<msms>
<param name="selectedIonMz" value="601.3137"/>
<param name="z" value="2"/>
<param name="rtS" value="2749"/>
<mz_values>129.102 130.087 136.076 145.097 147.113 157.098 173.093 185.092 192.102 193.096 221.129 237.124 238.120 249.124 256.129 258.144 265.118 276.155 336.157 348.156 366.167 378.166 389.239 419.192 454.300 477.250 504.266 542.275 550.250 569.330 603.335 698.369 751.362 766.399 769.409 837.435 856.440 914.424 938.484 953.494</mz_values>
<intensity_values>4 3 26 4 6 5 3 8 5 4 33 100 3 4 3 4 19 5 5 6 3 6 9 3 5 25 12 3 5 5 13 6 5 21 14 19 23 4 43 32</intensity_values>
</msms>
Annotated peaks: 221.129: a2+, 238.120: internal PSA-H2O, 249.124: b2+, 256.129: internal PSA, 454.300: y4+, 477.250: y9++, 542.275: y10-NH3++, 569.330: y5+, 698.369: y6+, 769.409: y7+, 856.440: y8+, 953.494: y9+
Best candidate: TFPSAEDVVAR[Label:13C(6)15N(4)]
Certainty: 90%
Other candidates: -
Modifications: a heavy SILAC label on R11
Elemental formula: C46[13C]6H82N10[15N]4O18
Calculated mass: 1200.6014 Da
Matched intensity: 31%
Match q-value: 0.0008
Residues the ladder does not order: T1-F2, V8-R11

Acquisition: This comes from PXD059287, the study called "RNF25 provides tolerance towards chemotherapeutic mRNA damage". The biological material was derived from Homo sapiens. Conditions of this sample: strain: HAP1; material: cells; dose: 5 µM; time: 4 hours; extract: diGly (ubiquitin remnant) peptide enrichment. Proteolytic enzyme: trypsin. Recorded with HCD fragmentation (instrument: Q Exactive Plus).